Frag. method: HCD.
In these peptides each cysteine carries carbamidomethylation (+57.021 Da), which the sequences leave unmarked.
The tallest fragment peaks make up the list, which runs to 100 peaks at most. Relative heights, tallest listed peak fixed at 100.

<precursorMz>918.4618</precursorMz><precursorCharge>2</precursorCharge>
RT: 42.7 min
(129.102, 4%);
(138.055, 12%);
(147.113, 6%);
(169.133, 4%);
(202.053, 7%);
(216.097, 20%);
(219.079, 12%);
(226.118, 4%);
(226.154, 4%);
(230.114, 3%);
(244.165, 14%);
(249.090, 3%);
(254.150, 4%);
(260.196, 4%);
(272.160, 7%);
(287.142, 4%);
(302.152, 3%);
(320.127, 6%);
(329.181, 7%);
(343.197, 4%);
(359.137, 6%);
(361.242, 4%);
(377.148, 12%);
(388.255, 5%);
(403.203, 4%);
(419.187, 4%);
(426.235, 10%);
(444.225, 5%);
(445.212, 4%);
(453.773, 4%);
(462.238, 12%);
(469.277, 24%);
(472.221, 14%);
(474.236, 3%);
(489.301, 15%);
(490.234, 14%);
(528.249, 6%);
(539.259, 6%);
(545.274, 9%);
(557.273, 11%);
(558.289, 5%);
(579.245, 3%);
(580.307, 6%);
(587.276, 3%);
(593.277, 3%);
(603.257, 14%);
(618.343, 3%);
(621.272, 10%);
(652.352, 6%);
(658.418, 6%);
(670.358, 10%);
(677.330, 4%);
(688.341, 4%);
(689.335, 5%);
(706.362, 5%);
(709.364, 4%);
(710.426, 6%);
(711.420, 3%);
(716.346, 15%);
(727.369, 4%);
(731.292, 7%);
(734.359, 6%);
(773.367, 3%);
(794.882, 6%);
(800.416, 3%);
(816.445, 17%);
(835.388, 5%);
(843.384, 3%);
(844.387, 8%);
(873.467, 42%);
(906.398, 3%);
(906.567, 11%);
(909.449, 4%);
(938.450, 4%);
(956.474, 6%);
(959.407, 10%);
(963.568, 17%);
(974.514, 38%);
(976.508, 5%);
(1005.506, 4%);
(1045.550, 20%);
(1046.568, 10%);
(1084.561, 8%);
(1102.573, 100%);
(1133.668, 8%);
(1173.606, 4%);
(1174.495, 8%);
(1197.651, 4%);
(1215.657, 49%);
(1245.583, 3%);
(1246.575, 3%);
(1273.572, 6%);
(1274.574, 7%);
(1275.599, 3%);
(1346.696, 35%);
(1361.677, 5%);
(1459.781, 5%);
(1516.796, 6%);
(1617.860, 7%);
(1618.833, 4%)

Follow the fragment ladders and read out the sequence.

Precursor record: m/z 918.4618 | charge 2+ | neutral mass 1834.909 Da.

y series, C-terminal end first, starting from the mass of water plus a proton (19.018):
y1 147.113: +128.095 = K
y2 260.196: +113.083 = L/I
y3 388.255: +128.059 = Q
y4 489.301: +101.046 = T
y5 618.343: +129.042 = E
y7 816.445: +198.102 = a mass that would fit P + T
y8 873.467: +57.022 = G
y9 974.514: +101.047 = T
y10 1045.550: +71.036 = A
y11 1102.573: +57.023 = G
y12 1215.657: +113.084 = L/I
y13 1346.696: +131.039 = M
y14 1459.781: +113.085 = L/I
y15 1516.796: +57.015 = G
y16 1617.860: +101.064 = T
Spacing between the final y ion and MH+: 218.06 = a mass that would fit A + M(+15.99), or M + S

The b series goes from the N-terminus, and its starting value is a proton (1.007):
b2 219.079: +218.072 = a mass that would fit A + M(+15.99), or M + S
b3 320.127: +101.048 = T
b4 377.148: +57.021 = G
b5 490.234: +113.086 = L/I
b6 621.272: +131.038 = M
b7 734.359: +113.087 = L/I

These steps get as far as <gap 218.072>TGLMLGATG<gap 198.102>ETQLK, leaving the gaps open. L stands for leucine or isoleucine, which have the same mass.

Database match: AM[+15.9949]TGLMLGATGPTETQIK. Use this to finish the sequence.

- AM[+15.9949]: calculated 218.073, observed 218.072
- PT: calculated 198.100, observed 198.102
Peptide mass: 1834.917 Da (calculated).

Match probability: 99%
Identified fragments:
147.113	y1
260.196	y2
388.255	y3
489.301	y4
618.343	y5
816.445	y7
873.467	y8
974.514	y9
1045.550	y10
1102.573	y11
1215.657	y12
1346.696	y13
1459.781	y14
1516.796	y15
1617.860	y16
219.079	b2
320.127	b3
377.148	b4
490.234	b5
621.272	b6
734.359	b7
129.102	y1-H2O
1084.561	y11-H2O
1197.651	y12-H2O
800.416	y16-H2O 2+
359.137	b4-H2O
426.235	b5-CH4SO
472.221	b5-H2O
557.273	b6-CH4SO
603.257	b6-H2O
670.358	b7-CH4SO
716.346	b7-H2O
773.367	b8-H2O
462.238	a5
593.277	a6
706.362	a7
230.114	internal-TQ
249.090	internal-M[+15.9949]T
254.150	internal-TGL-H2O
272.160	internal-TGL
302.152	internal-GLM
343.197	internal-TQI
403.203	internal-TGLM